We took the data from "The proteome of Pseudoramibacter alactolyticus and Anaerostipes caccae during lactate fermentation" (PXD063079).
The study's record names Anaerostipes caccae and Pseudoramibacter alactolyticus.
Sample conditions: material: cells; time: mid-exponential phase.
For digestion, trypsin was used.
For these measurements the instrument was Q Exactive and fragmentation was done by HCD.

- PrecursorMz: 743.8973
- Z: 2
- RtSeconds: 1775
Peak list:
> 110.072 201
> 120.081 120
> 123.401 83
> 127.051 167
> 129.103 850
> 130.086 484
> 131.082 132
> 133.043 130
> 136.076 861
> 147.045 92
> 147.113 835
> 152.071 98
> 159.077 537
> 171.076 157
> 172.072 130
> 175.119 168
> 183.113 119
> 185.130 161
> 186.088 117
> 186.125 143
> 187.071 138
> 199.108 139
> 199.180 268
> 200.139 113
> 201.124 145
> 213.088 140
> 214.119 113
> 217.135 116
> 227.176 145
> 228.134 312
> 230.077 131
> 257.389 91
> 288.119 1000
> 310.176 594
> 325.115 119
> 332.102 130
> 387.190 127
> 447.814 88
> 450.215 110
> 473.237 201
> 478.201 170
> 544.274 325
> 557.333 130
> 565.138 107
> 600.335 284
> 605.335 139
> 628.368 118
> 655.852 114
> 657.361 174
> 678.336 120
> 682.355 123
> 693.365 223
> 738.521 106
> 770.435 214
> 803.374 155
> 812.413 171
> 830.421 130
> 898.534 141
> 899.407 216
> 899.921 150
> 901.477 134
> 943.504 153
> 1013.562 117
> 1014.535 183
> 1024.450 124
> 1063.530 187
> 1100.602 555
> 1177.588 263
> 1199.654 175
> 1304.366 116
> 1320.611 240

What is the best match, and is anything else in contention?
1. TGEVSDKLIAYYK: 0.99

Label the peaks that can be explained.
  129.103 y1-H2O
  130.086 y1-NH3
  131.082 a2
  136.076 Imm-Y
  147.113 y1
  159.077 b2
  187.071 int(GE)
  199.180 int(LI-CO)
  227.176 int(LI)
  288.119 b3
  310.176 y2
  387.190 b4
  473.237 y3
  544.274 y4
  600.335 y10^2
  655.852 y11-H2O^2
  657.361 y5
  693.365 y12^2
  770.435 y6
  812.413 b8-H2O
  830.421 b8
  898.534 y7
  943.504 b9
  1013.562 y8
  1014.535 b10
  1100.602 y9
  1177.588 b11
  1199.654 y10